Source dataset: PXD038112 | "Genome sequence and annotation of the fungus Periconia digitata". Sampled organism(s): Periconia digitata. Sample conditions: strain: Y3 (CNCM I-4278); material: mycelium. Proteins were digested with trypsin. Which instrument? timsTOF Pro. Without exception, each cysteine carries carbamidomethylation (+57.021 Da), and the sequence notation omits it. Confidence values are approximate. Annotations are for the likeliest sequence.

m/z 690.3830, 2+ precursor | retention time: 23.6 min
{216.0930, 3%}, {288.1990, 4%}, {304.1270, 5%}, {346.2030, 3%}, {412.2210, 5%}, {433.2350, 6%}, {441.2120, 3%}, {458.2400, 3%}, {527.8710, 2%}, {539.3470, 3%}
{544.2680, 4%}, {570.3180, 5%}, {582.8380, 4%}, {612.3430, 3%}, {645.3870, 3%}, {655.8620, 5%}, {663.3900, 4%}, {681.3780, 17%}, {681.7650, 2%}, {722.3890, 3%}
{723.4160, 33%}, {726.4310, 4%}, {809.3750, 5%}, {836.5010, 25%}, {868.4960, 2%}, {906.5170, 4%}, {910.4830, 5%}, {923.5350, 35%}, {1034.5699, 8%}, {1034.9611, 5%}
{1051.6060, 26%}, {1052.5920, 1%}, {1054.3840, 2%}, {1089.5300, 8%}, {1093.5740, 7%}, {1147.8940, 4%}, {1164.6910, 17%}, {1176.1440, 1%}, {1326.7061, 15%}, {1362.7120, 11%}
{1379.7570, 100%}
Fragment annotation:
* 288.1990 = y(2)+ +LR
* 723.4160 = y(6)+
* 836.5010 = y(7)+ +L
* 923.5350 = y(8)+ +S
* 1051.6060 = y(9)+ +Q
* 1164.6910 = y(10)+ +L
* 582.8380 = y(10)++
* 216.0930 = b(2)+ +SQ
* 544.2680 = b(5)+ +LQS
* 906.5170 = y(8)-NH3+
* 1034.5699 = y(9)-NH3+
* 681.3780 = p-H2O++
* 1379.7570 = p+
Top hit: SQLQSLQGLHLR
Reliability: 0.99
Modifications: none | Mass error: -12.1 ppm | Share of listed intensity explained: 69% | From protein: MPN domain-containing protein (PDIGIT_LOCUS3949, A0A9W4XGL0) | Protein positions: 199-210 | Measured neutral mass: 1378.751 Da